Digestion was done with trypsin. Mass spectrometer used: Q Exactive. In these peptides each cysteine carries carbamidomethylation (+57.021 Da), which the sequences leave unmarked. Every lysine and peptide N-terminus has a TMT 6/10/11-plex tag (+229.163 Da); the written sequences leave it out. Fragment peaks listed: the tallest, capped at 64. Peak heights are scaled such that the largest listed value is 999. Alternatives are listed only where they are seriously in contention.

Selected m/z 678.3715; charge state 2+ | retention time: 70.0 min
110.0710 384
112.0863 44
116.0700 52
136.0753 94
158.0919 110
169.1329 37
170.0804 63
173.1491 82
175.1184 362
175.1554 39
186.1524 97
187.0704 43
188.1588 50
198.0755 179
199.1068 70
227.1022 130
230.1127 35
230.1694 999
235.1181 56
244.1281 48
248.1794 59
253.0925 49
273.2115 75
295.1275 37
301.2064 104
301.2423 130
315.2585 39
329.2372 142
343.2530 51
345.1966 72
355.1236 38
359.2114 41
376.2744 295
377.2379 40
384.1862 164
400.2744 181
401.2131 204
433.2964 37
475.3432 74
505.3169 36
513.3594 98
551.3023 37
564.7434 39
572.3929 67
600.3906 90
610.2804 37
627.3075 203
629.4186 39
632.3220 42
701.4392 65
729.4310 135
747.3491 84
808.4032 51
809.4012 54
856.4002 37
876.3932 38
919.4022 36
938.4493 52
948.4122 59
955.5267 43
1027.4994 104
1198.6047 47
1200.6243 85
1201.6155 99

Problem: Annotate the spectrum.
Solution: 175.12: y1 +R; 401.21: y3 +PE; 627.31: y5 +PQ[+0.9840]; 1027.50: y9; 329.24: b1 +V; 400.27: b2 +A; 513.36: b3 +L; 600.39: b4 +S; 729.43: b5 +E; 955.53: b7 +PQ[+0.9840]; 158.09: y1-NH3; 384.19: y3-NH3; 610.28: y5-NH3; 938.45: y8-H2O; 301.24: a1; 572.39: a4; 701.44: a5; 112.09: imm. R-NH3; 230.17: intact tag

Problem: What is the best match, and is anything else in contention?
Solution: VALSEPQ[+0.9840]PER
How sure: high

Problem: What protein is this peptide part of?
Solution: Serrate RNA effector molecule homolog (SRRT, Q9BXP5), residues 450 to 459.

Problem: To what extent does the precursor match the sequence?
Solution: Compared with the calculated m/z (678.3720), the error amounts to -0.8 ppm.

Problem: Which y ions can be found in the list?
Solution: y1, y3, y5 and y9.